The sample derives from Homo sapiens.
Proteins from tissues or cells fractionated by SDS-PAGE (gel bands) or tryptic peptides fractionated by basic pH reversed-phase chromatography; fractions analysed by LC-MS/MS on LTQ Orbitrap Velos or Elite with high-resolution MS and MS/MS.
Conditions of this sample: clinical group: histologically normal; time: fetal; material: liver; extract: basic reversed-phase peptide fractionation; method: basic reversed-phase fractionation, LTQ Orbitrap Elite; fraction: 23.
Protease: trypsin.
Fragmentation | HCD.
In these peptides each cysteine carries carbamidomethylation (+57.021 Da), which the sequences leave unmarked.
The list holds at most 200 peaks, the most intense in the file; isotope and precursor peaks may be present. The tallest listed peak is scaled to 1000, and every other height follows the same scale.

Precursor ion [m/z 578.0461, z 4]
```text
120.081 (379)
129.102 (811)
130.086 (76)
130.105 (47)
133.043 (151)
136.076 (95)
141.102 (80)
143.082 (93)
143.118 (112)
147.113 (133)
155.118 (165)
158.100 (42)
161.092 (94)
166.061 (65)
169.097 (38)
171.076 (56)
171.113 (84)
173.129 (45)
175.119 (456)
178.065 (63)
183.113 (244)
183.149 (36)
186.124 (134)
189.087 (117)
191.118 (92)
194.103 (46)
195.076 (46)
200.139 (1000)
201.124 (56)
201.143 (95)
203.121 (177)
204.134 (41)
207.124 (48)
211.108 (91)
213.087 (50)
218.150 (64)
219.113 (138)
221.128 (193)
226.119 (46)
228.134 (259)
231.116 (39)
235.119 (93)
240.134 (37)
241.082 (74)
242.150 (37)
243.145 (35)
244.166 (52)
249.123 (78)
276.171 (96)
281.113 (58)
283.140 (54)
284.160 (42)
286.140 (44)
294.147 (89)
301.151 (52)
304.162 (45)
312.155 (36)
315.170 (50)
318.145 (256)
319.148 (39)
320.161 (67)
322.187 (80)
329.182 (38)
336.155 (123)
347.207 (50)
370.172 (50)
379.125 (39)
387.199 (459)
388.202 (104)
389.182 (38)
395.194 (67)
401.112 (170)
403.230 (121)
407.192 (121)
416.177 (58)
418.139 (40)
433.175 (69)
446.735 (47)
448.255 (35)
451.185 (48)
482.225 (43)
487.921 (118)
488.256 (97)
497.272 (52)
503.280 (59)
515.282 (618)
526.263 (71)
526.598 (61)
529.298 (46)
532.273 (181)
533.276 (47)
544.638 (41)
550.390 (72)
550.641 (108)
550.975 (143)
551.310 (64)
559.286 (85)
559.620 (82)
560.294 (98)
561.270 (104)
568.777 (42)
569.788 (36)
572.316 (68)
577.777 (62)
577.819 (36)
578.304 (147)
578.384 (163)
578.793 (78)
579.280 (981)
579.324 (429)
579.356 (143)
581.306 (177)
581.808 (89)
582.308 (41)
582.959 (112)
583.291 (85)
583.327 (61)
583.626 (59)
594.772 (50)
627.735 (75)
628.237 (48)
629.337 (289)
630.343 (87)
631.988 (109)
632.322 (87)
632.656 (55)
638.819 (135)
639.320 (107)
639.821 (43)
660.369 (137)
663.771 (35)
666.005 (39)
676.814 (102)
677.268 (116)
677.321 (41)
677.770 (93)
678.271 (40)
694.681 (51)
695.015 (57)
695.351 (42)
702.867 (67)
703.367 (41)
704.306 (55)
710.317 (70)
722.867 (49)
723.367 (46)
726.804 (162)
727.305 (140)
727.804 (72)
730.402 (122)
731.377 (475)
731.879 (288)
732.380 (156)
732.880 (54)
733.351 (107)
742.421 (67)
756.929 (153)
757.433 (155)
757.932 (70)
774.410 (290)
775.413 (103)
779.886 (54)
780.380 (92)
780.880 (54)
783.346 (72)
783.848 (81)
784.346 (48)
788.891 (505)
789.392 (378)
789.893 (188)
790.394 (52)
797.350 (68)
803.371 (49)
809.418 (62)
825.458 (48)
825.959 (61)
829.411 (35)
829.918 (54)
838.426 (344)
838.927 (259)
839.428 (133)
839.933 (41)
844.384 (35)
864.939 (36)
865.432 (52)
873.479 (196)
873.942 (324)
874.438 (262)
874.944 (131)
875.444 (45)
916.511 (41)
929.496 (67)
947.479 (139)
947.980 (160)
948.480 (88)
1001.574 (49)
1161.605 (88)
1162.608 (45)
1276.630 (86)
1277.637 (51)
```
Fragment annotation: 120.081 = imm(F), 133.043 = imm(C(cam)), 143.118 = int(AV-CO), 161.092 = int(ST-CO), 171.076 = int(ST-H2O), 171.113 = int(AV), 173.129 = int(LS-CO), 175.119 = y1, 183.113 = int(LS-H2O), 186.124 = int(GK), 189.087 = int(ST), 191.118 = int(FA-CO), 200.139 = a2, 201.124 = int(LS), 201.143 = a2 M+1, 211.108 = b2-NH3, 219.113 = int(FA), 221.128 = int(TF-CO), 228.134 = b2, 243.145 = int(NK), 249.123 = int(TF), 286.140 = int(AVD), 301.151 = int(DGK), 304.162 = y2, 318.145 = int(STF-H2O), 319.148 = int(STF-H2O) M+1, 320.161 = int(TFA), 336.155 = int(STF), 388.202 = int(CKV), 403.230 = y3, 407.192 = int(STFA), 416.177 = int(DGKD), 487.921 = y12+++, 488.256 = y12+++ M+1, 526.263 = y13+++, 526.598 = y13+++ M+1, 532.273 = y4, 533.276 = y4 M+1, 559.286 = y14+++, 559.620 = y14+++ M+1, 581.306 = y9++, 581.808 = y9++ M+1, 582.308 = y9++ M+2, 582.959 = y15+++, 583.291 = y15+++ M+1, 583.626 = y15+++ M+2, 631.988 = y16+++, 632.322 = y16+++ M+1, 632.656 = y16+++ M+2, 638.819 = y10++, 639.320 = y10++ M+1, 639.821 = y10++ M+2, 660.369 = y5, 694.681 = y18+++, 695.015 = y18+++ M+1, 695.351 = y18+++ M+2, 702.867 = y11++, 703.367 = y11++ M+1, 722.867 = y12-NH3++, 723.367 = y12-NH3++ M+1, 731.377 = y12++, 731.879 = y12++ M+1, 732.380 = y12++ M+2, 732.880 = y12++ M+3, 774.410 = y6, 775.413 = y6 M+1, 779.886 = y13-H2O++, 780.380 = y13-NH3++, 780.880 = y13-NH3++ M+1, 788.891 = y13++, 789.392 = y13++ M+1, 789.893 = y13++ M+2, 790.394 = y13++ M+3, 829.918 = y14-NH3++, 838.426 = y14++, 838.927 = y14++ M+1, 839.428 = y14++ M+2, 839.933 = y14++ M+3, 864.939 = y15-H2O++, 865.432 = y15-NH3++, 873.479 = y7, 873.942 = y15++, 874.438 = y15++ M+1, 874.944 = y15++ M+2, 875.444 = y15++ M+3, 947.479 = y16++, 947.980 = y16++ M+1, 948.480 = y16++ M+2, 1001.574 = y8, 1161.605 = y9, 1162.608 = y9 M+1, 1276.630 = y10, 1277.637 = y10 M+1
Proposed peptides:
- NLSTFAVDGKDCKVNKEVER | 99%
Modifications: only the fixed ones
Calculated monoisotopic mass: 2308.1481 Da
Error: +3.1 ppm
Matched intensity: 54%
Precursor neutral mass: 2308.155 Da